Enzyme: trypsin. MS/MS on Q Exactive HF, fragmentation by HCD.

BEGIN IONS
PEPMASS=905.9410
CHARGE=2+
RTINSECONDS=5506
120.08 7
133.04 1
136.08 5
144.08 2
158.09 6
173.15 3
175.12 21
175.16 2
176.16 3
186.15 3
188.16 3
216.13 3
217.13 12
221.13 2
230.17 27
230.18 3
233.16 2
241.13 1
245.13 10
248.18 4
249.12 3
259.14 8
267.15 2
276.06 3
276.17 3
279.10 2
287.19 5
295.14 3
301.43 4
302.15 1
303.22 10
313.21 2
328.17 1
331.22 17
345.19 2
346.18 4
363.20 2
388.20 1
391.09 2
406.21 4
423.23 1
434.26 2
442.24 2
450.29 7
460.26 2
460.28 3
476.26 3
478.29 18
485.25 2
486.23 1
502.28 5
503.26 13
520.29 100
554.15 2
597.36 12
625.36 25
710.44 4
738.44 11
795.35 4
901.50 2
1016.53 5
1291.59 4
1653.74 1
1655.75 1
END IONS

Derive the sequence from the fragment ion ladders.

Charge 2+ and m/z 905.9410 put the neutral mass of the precursor at 1809.867 Da.

In the y series, reading runs from the C-terminus and begins at water plus a proton (19.018):
y1 175.12: +156.10 = R
y2 276.17: +101.05 = T
y3 423.23: +147.06 = F
y4 520.29: +97.06 = P
y6 795.35: +275.06 = a mass that would fit C(+57.02) + D
End of the y ladder to MH+: 1015.52 = an open gap

Reading the b ions from the N-terminus, with a proton (1.007) as the start:
b1 331.22: +330.21 = T with the terminal +229.16
b2 478.29: +147.07 = F
b3 625.36: +147.07 = F
b4 738.44: +113.08 = L/I
b5 901.50: +163.06 = Y
b6 1016.53: +115.03 = D
b8 1291.59: +275.06 = a mass that would fit C(+57.02) + D

The steps fix [TMT6plex]-TFFLYD[275.06 Da]PFTR, where a mass stands for residues that they leave open. L is written for L/I.

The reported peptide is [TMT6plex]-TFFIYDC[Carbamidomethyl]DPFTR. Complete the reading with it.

Gap 275.06 -> C[Carbamidomethyl]D (275.058)
Its calculated mass is 1809.860 Da, and the precursor gives 1809.867.

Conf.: almost certain, 99%
Matched peaks: 175.12 [y1], 276.17 [y2], 423.23 [y3], 520.29 [y4], 795.35 [y6], 331.22 [b1], 478.29 [b2], 625.36 [b3], 738.44 [b4], 901.50 [b5], 1016.53 [b6], 1291.59 [b8], 158.09 [y1-17], 259.14 [y2-17], 406.21 [y3-17], 502.28 [y4-18], 503.26 [y4-17], 460.28 [b2-18], 303.22 [a1], 450.29 [a2], 597.36 [a3], 710.44 [a4], 217.13 [internal-PF-28], 221.13 [internal-FT-28], 245.13 [internal-PF], 249.12 [internal-FT], 267.15 [internal-FF-28], 276.06 [internal-DC[Carbamidomethyl]], 279.10 [internal-YD], 295.14 [internal-FF], 328.17 [internal-PFT-18], 346.18 [internal-PFT], 391.09 [internal-DC[Carbamidomethyl]D], 554.15 [internal-YDC[Carbamidomethyl]D], 120.08 [imm F], 133.04 [imm C(cam)], 136.08 [imm Y], 230.17 [intact tag]